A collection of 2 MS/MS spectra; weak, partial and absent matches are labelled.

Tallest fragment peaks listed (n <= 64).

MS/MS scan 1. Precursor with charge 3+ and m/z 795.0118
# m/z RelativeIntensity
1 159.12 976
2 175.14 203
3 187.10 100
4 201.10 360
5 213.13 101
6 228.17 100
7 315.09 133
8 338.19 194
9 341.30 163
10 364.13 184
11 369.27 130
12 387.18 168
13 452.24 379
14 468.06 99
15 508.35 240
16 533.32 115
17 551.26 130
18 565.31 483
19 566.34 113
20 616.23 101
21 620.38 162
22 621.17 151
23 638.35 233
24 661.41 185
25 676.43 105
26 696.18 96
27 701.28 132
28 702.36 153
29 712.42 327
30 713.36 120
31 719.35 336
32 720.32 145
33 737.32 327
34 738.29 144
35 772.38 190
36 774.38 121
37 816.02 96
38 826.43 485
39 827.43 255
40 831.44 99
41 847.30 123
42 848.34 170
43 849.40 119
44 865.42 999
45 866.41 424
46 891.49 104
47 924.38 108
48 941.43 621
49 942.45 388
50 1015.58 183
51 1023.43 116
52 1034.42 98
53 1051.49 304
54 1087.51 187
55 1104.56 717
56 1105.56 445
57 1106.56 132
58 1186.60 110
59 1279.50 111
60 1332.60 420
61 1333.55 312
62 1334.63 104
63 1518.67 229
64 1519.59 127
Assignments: [(865.42, "b7"), (159.12, "imm(W)"), (1104.56, "y8"), (941.43, "y7"), (826.43, "y6"), (565.31, "y4"), (1105.56, "y8 isotope"), (866.41, "b7 isotope"), (1332.60, "y9"), (942.45, "y7 isotope"), (452.24, "y3"), (719.35, "b6-H2O"), (737.32, "b6"), (712.42, "y5"), (1333.55, "y9 isotope"), (1051.49, "b8"), (827.43, "y6 isotope"), (638.35, "b5"), (1518.67, "y10"), (175.14, "y1"), (338.19, "y2"), (1087.51, "y8-NH3"), (848.34, "b7-NH3"), (738.29, "b6 isotope"), (369.27, "b6++"), (551.26, "b4"), (1519.59, "y10 isotope"), (847.30, "b7-H2O"), (713.36, "y5 isotope"), (849.40, "b7-NH3 isotope"), (1023.43, "b15++"), (533.32, "b4-H2O"), (566.34, "y4 isotope"), (1279.50, "b9"), (924.38, "y7-NH3"), (1034.42, "b8-NH3")]
Best candidate: (+42.01)-QNHESVQWC(+125.05)YDNFINYR
How sure: 65%
Alternative assignments: none of these (35%)
Measured neutral mass: 2382.014 Da

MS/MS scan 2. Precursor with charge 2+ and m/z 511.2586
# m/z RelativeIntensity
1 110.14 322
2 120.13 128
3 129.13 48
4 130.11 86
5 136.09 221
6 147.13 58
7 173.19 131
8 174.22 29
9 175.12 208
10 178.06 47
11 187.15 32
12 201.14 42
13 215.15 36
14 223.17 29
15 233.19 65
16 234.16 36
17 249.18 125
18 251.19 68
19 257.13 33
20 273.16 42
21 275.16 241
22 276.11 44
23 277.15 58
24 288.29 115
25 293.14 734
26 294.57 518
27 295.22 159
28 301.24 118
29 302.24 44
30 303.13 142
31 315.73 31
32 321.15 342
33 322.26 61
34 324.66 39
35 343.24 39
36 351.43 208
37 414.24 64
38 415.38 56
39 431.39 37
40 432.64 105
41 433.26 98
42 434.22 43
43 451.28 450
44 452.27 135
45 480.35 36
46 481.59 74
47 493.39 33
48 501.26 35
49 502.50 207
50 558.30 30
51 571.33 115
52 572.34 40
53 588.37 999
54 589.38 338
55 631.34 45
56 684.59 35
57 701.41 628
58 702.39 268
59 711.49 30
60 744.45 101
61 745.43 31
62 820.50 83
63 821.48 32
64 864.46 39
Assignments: [(588.37, "y4"), (293.14, "a2"), (701.41, "y5"), (294.57, "y4++"), (451.28, "y3"), (321.15, "b2"), (589.38, "y4 isotope"), (110.14, "imm(H)"), (702.39, "y5 isotope"), (136.09, "imm(Y)"), (175.12, "y1"), (351.43, "y5++"), (502.50, "precursor-H2O++"), (303.13, "b2-H2O"), (452.27, "y3 isotope"), (288.29, "y2"), (571.33, "b4"), (433.26, "y3-H2O"), (130.11, "a1"), (572.34, "b4 isotope"), (864.46, "y6")]
Best candidate: (+42.01)-DYLHYIR
How sure: 75%
Alternative assignments: none of these (25%)
Measured neutral mass: 1020.503 Da

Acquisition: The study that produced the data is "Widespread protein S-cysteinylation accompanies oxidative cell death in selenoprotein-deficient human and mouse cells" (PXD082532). The study's record names Homo sapiens and Mus musculus. Digestion: trypsin. Instrument: Orbitrap Fusion Lumos; fragmentation: HCD. Expect fragment mass errors of up to 0.5 m/z.